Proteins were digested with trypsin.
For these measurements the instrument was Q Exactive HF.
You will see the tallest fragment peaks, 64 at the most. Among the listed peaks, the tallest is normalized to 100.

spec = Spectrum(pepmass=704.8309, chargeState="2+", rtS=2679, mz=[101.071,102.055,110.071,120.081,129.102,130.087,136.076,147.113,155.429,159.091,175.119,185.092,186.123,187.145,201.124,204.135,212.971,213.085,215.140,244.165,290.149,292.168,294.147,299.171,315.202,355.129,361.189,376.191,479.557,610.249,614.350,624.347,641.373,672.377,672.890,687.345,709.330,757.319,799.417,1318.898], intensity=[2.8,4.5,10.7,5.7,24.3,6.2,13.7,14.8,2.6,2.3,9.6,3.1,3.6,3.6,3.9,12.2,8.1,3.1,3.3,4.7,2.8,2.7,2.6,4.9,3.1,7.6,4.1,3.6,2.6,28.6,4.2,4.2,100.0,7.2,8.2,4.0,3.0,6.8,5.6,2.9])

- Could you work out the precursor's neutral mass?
  M = (m/z − 1.00728) × 2 = 1407.647 Da.

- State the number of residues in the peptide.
  Residue count: 13.

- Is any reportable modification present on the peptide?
  Yes, it bears trioxidation on C11.

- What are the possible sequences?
  KYFAAAFPSAC[Trioxidation]GK
Confidence: 0.90

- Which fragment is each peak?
  - y6, 610.249
- y1-H2O, 129.102
- y1, 147.113
- imm(Y), 136.076
- y2, 204.135
- y3, 355.129
- y7, 757.319
- y1-NH3, 130.087
- imm(F), 120.081
- b7, 799.417
- internal FAAA, 361.189
- y2-H2O, 186.123
- internal FAA, 290.149
- b2, 292.168

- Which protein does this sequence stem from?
  Phosphoenolpyruvate carboxykinase, cytosolic [GTP] (PCK1, Q8HYZ4), residues 278 to 290.

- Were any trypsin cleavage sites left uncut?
  Yes: after K1 (1 in all).

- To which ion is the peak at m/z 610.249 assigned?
  The ion y6 accounts for m/z 610.249: the last 6 residues (PSACGK), charge 1+.

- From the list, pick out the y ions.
  y1, y2, y3, y6 and y7.